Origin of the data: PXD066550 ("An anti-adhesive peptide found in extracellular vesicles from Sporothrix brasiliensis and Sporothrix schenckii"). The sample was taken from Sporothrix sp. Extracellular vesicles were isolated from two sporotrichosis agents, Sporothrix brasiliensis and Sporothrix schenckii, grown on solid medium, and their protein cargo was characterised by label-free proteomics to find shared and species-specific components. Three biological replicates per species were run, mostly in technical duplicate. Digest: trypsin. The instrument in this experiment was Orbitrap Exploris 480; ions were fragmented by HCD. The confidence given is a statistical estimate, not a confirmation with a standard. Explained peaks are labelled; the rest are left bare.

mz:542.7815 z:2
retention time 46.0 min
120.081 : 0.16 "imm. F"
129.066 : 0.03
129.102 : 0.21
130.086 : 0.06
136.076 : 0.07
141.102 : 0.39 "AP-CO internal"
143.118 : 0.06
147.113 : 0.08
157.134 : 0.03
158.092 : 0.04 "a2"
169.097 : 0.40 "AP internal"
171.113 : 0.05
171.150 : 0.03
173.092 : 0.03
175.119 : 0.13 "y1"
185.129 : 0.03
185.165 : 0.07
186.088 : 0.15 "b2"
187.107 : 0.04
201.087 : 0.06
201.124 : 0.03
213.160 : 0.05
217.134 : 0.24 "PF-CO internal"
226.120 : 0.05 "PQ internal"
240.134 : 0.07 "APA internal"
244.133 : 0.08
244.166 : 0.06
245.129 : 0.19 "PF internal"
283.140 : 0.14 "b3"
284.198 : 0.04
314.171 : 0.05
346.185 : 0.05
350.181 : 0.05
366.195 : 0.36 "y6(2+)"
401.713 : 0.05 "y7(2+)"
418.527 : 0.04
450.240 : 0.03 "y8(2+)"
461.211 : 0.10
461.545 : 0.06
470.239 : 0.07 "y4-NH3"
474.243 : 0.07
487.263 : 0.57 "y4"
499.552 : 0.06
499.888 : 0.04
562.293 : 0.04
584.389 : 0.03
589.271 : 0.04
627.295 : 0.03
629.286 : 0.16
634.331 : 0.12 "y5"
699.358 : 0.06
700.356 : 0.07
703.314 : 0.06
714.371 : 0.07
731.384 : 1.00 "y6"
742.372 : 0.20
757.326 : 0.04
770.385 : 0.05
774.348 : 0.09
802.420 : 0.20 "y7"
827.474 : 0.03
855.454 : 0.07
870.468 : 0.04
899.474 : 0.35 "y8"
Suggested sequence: [Carbamyl]-AAPAPFPQSR, high, 85%; alternatively another sequence or form, very low, 15%
Modified residues: carbamylation on the N-terminus | Molecular formula: C48H73N15O14 | Theoretical neutral mass: 1083.5461 Da | Error: +2.1 ppm | Matched intensity: 63% | Bonds covered: 6 of 9 | Neutral mass: 1083.548 Da